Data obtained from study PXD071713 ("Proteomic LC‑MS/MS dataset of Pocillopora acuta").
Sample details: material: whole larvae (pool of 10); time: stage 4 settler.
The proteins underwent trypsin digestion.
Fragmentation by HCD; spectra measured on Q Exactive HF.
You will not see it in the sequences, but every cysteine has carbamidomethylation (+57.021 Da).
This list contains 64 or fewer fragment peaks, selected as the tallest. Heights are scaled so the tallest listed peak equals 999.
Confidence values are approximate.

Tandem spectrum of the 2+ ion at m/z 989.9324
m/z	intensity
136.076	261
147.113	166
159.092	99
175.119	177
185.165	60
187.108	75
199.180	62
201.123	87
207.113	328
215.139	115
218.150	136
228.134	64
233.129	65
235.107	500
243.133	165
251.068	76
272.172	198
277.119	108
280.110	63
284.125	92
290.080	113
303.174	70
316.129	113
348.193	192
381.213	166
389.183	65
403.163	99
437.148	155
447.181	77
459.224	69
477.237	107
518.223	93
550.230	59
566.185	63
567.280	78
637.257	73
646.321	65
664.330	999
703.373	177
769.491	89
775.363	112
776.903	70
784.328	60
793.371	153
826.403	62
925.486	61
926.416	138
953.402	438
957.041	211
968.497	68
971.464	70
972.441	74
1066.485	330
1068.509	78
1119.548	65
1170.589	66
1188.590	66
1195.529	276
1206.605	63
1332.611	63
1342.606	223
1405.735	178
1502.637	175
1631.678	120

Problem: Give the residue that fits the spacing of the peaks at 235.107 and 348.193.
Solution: The peaks are 113.086 apart, matching leucine or isoleucine (L/I) with residue mass 113.084.

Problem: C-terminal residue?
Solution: Lysine, symbol K.

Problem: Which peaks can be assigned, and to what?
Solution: 147.113 [y1]; 218.150 [y2]; 381.213 [y3]; 567.280 [y5]; 664.330 [y6]; 793.371 [y7]; 953.402 [y8]; 1066.485 [y9]; 1195.529 [y10]; 1342.606 [y11]; 1502.637 [y12]; 1631.678 [y13]; 235.107 [b2]; 348.193 [b3]; 477.237 [b4]; 637.257 [b5]; 784.328 [b6]; 201.123 [y2-NH3]; 646.321 [y6-H2O]; 775.363 [y7-H2O]; 459.224 [b4-H2O]; 207.113 [a2]; 215.139 [internal-IE-CO]; 243.133 [internal-IE]; 277.119 [internal-FE]; 284.125 [internal-EPG]; 290.080 [internal-EC]; 403.163 [internal-IEC]; 437.148 [internal-ECF]; 518.223 [internal-PGEYA]; 550.230 [internal-FIEC]; 136.076 [immonium Y]

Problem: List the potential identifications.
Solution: SFIECFEICEPGEYAK, almost certain, 99%

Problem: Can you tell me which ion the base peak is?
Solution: The peak at m/z 664.330 is assigned to y6, which represents the last 6 residues (PGEYAK), charge 1+.